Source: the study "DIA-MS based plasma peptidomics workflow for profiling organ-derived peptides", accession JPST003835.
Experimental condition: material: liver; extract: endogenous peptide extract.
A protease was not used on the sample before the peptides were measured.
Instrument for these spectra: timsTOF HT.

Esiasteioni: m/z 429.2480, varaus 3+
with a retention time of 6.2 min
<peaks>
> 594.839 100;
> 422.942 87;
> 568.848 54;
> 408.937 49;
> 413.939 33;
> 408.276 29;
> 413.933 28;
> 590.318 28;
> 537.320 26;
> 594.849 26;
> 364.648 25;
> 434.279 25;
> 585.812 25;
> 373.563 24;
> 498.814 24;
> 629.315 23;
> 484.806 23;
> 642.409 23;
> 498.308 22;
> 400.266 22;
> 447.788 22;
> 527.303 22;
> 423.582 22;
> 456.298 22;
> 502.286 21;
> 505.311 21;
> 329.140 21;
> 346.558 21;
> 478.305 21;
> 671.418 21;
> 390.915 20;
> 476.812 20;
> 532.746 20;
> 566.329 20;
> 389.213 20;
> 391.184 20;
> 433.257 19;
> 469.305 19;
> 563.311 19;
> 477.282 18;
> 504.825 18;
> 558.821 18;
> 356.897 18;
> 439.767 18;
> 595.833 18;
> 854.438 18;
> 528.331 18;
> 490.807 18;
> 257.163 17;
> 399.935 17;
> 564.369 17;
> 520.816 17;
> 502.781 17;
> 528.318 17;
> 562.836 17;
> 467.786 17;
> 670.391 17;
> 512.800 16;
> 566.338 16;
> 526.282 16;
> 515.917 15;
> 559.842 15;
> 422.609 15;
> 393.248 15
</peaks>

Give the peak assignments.
y4 391.184 | y6 590.318 | y10^2+ 502.286 | y11^2+ 566.329 | y12^2+ 594.839 | b10^2+ 504.825 | y7-H2O 629.315 | b9-NH3^2+ 439.767

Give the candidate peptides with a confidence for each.
PGKLRSGAKLGSD (confidence 99%)

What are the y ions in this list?
y4, y6, y10, y11 and y12.

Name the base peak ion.
m/z 594.839 is y12^2+: the last 12 residues (GKLRSGAKLGSD), charge 2+.

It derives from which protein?
Nucleolar RNA helicase 2 (Ddx21, Q9JIK5), residues 2 to 14.